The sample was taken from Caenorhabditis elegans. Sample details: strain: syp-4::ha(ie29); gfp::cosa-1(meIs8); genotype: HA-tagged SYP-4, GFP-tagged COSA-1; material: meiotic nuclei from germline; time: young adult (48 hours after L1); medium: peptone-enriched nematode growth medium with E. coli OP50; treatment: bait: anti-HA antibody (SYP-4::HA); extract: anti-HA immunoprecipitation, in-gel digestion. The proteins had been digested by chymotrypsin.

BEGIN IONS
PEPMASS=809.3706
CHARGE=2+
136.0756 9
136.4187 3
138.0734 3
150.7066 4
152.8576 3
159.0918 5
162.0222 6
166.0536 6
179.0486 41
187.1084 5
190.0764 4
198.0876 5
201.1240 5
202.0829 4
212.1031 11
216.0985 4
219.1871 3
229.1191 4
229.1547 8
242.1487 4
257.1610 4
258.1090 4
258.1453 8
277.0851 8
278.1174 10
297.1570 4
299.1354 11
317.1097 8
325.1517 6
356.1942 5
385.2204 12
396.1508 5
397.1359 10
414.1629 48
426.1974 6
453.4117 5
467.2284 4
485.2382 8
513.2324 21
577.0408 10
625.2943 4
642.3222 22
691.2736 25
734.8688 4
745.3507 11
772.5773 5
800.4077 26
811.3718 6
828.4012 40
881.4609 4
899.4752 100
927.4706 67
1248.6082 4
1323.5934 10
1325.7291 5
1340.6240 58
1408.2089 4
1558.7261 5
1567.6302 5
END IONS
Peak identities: imm(W) = 159.0918, y1 = 179.0486, int(LD-CO) = 201.1240, int(NS) = 202.0829, int(PN) = 212.1031, int(LD) = 229.1191, int(QE) = 258.1090, y2 = 278.1174, int(PNS) = 299.1354, int(NSD) = 317.1097, b3 = 385.2204, int(PNSD) = 414.1629, int(PNSDV) = 513.2324, b5-NH3 = 625.2943, b5 = 642.3222, y6 = 691.2736, a6 = 800.4077, b6-NH3 = 811.3718, b6 = 828.4012, a7 = 899.4752, b7 = 927.4706, b11-NH3 = 1323.5934, b11 = 1340.6240
Best candidate: RLDQEWVPNSDVC[+57.0215]
ID confidence: secure, 99%
Alternatives: none close
Modified residues: carbamidomethylation on C13
Theoretical neutral mass: 1616.7253 Da
Precursor mass error: +0.8 ppm
Explained intensity: 73%
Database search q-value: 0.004
Measured neutral mass: 1616.727 Da
Stretches of unproven order: R1-D3, Q4-E5, P8-D11